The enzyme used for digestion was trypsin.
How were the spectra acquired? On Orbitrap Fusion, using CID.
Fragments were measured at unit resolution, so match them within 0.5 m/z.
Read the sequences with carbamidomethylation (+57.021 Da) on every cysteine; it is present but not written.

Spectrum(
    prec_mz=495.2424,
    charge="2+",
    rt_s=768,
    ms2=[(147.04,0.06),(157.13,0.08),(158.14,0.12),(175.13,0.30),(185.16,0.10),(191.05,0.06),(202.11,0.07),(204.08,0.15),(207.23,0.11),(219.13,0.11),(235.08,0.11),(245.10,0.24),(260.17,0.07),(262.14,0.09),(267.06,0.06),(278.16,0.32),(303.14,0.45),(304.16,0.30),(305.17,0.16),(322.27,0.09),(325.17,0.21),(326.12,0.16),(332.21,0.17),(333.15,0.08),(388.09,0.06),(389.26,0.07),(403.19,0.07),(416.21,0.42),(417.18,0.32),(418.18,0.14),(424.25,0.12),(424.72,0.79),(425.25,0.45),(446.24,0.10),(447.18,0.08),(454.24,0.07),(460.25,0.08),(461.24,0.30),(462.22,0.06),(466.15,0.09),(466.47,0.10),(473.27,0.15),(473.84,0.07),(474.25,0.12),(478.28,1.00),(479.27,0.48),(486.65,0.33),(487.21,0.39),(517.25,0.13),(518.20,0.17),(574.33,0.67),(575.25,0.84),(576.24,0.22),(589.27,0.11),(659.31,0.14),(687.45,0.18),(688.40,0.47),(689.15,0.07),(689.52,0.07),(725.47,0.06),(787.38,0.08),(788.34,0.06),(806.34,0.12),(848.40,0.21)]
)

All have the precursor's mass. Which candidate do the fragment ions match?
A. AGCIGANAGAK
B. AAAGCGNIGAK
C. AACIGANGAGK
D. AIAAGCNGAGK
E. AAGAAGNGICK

Candidate C. Ion types: b and y; matched: 2 for A, 3 for B, 11 for C, 6 for D and 2 for E.

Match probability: 99%
Fragment matches: {"147.04": "y1", "204.08": "y2", "332.21": "y4", "446.24": "y5", "517.25": "y6", "574.33": "y7", "687.45": "y8", "424.25": "y9²⁺", "303.14": "b3", "416.21": "b4", "473.27": "b5", "388.09": "a4", "486.65": "p-H2O²⁺", "487.21": "p-NH3²⁺"}